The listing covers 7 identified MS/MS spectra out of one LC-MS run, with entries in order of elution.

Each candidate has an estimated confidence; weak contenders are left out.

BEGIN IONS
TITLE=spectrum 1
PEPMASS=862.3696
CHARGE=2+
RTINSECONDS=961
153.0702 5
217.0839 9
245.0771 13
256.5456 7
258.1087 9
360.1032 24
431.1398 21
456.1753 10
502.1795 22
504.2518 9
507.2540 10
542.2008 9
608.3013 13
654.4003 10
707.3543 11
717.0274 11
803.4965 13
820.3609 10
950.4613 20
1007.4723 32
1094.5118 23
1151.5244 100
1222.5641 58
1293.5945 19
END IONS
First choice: DEDAAAGSGGADVTSSSAR
ID confidence: almost certain
Other contenders: none
Neutral mass: 1722.725 Da; Residues the ladder does not order: D1-E2, G10-D12, S15-R19
Ions assigned:
1151.5244	y13
1222.5641	y14
1007.4723	y11
360.1032	b3
1094.5118	y12
502.1795	b5
431.1398	b4
950.4613	y10
1293.5945	y15
608.3013	y6
245.0771	b2
707.3543	y7
507.2540	y5
258.1087	internal DAA
217.0839	a2

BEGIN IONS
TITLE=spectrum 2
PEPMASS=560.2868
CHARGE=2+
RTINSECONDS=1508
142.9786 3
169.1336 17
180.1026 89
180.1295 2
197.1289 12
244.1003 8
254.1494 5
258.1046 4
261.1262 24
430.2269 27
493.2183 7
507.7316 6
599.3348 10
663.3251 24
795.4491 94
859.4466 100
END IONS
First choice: IM(ox)PVGINM(ox)GR
ID confidence: highly likely
Other contenders: none
From protein: Probable alpha,alpha-trehalose-phosphate synthase [UDP-forming] 7 (TPS7, Q9LMI0); Neutral mass: 1118.559 Da; Residues the ladder does not order: I1-M2, P3-V4, G5-I6, N7-R10
Ions assigned:
859.4466	y8
795.4491	y8-CH4SO
430.2269	y8 2+
663.3251	y6
261.1262	b2
197.1289	b2-CH4SO
493.2183	y4
254.1494	internal PVG

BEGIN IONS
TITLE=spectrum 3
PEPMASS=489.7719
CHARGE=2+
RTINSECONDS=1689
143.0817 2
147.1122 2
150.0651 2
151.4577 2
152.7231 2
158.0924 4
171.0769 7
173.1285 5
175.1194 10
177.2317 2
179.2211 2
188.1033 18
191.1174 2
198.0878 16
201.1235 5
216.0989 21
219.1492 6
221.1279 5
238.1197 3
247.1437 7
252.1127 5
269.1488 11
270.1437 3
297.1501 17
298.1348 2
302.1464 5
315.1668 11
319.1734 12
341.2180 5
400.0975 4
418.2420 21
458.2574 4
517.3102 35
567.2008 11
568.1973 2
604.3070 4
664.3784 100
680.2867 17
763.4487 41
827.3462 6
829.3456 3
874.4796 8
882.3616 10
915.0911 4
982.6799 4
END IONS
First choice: NTVFVVSGR
ID confidence: almost certain
Other contenders: none
Neutral mass: 977.529 Da; Residues the ladder does not order: N1-T2, S7-G8
Ions assigned:
664.3784	y6
763.4487	y7
517.3102	y5
418.2420	y4
216.0989	b2
188.1033	a2
198.0878	b2-H2O
319.1734	y3
315.1668	b3
175.1194	y1
247.1437	internal VF
219.1492	internal VF-CO
302.1464	y3-NH3
201.1235	internal TV
173.1285	internal TV-CO
158.0924	y1-NH3

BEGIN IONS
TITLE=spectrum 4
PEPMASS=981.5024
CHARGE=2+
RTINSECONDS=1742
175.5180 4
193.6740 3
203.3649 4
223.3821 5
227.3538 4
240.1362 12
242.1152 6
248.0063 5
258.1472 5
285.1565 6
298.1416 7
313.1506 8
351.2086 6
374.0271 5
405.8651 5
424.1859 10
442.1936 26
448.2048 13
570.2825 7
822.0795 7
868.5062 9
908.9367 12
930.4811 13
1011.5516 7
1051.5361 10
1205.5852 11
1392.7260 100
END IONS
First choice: SGPAEKPMIVVNYKGEDK
ID confidence: highly likely
Other contenders: none
From protein: Heat shock 70 kDa protein 3 (HSP70-3, O65719); Neutral mass: 1960.990 Da; Residues the ladder does not order: S1-P3, P7-I9, V10-K14, G15-K18
Ions assigned:
1392.7260	y12
442.1936	b5
448.2048	y4
240.1362	internal EK-H2O
424.1859	b5-H2O
1051.5361	y9
313.1506	b4
298.1416	internal PAE
570.2825	b6
285.1565	a4
242.1152	b3
258.1472	internal EK

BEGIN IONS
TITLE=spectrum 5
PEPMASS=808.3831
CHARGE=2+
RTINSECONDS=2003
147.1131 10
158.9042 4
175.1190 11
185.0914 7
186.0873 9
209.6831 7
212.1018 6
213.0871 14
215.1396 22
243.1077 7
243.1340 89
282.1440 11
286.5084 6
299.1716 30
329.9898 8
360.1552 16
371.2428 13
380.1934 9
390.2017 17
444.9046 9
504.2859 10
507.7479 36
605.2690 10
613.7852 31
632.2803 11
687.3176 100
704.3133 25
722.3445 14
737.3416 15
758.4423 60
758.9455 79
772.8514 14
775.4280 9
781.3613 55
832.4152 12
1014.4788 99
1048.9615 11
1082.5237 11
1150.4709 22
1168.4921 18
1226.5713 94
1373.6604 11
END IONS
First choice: IEFPDPNVANENEK
ID confidence: highly likely
Other contenders: none
Neutral mass: 1614.752 Da; Residues the ladder does not order: I1-E2, P4-D5, P6-V8, A9-E11, N12-E13
Ions assigned:
687.3176	y12 2+
1014.4788	y9
1226.5713	b11
243.1340	b2
507.7479	y9 2+
613.7852	y11 2+
704.3133	y6
215.1396	a2
390.2017	b3
360.1552	internal FPD
213.0871	internal PD
605.2690	y11-NH3 2+
147.1131	y1
186.0873	internal AN
185.0914	internal PD-CO
212.1018	internal PN

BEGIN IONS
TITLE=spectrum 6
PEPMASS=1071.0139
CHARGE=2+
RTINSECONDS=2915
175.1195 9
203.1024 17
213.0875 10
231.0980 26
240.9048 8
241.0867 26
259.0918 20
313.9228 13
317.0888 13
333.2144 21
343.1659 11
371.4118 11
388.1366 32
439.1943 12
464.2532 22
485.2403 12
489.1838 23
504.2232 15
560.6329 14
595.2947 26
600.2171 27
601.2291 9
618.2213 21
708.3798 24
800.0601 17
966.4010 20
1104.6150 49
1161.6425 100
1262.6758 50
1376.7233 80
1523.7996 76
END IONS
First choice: TEEEEFNTGPLSVLMMSVK
ID confidence: almost certain
Other contenders: none
Neutral mass: 2140.013 Da; Residues the ladder does not order: T1-E2, P10-V13, S17-K19
Ions assigned:
1161.6425	y11
1376.7233	y13
1523.7996	y14
1262.6758	y12
1104.6150	y10
388.1366	internal EEE
600.2171	b5-H2O
231.0980	b2
595.2947	y5
708.3798	y6
489.1838	b4
464.2532	y4
618.2213	b5
333.2144	y3
259.0918	internal EE
203.1024	a2
213.0875	b2-H2O

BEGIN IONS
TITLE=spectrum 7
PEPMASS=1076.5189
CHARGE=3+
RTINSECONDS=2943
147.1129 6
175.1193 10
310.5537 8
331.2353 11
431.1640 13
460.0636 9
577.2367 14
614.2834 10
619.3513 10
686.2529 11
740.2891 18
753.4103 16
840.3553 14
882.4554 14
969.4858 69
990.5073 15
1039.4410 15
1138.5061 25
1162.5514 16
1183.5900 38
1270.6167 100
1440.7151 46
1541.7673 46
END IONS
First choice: AETM(ox)AGYVEAVSNSFITGISDVSETYSAAIK
ID confidence: highly likely
Other contenders: none
Neutral mass: 3226.535 Da; Residues the ladder does not order: A1-G6, V8-A10, S12-I16, G18-I19, D21-V22, T25-A28, A29-I30
Ions assigned:
1270.6167	y12
969.4858	y9
1440.7151	y14
1541.7673	y15
1183.5900	y11
1138.5061	b11
740.2891	b7
753.4103	y7
1039.4410	b10
882.4554	y8
577.2367	b6
431.1640	b4-H2O
331.2353	y3
147.1129	y1

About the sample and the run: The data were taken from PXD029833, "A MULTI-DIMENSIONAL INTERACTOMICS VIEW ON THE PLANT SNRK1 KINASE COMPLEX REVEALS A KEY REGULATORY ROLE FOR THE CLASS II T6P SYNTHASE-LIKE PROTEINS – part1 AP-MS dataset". Organism(s): Arabidopsis thaliana. Digestion protease: trypsin.